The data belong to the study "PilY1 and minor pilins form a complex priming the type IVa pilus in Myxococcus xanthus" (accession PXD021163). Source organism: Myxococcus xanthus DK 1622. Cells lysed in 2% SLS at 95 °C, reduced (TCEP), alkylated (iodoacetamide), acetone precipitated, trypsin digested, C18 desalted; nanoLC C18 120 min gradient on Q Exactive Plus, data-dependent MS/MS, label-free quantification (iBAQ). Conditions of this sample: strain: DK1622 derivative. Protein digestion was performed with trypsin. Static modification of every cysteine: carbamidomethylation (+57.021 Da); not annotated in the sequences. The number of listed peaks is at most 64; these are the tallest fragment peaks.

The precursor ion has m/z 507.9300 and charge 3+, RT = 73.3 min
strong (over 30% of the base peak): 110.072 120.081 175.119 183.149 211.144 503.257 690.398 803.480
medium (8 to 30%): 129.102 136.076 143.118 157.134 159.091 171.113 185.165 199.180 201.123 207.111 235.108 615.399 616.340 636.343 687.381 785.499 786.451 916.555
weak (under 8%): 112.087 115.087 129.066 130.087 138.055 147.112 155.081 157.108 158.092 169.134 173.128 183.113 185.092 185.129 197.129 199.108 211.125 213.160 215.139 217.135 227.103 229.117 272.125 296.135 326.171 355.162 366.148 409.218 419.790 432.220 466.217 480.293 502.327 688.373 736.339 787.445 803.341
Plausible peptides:
1. YAMVDGVVALAQER, probability 0.99
Formula: C66H108N18O21S; Protein match: non-specific serine/threonine protein kinase (MXAN_7149, Q1CWG1); Position in protein: 180-193; Organism: Myxococcus xanthus
Peak labels:
mz,ion
112.087,imm. R-NH3
136.076,imm. Y
157.108,y1-H2O
158.092,y1-NH3
175.119,y1
207.111,a2
235.108,b2
272.125,internal VDG
366.148,b3
432.220,y3
503.257,y4
616.340,y5
687.381,y6
736.339,b7
786.451,y7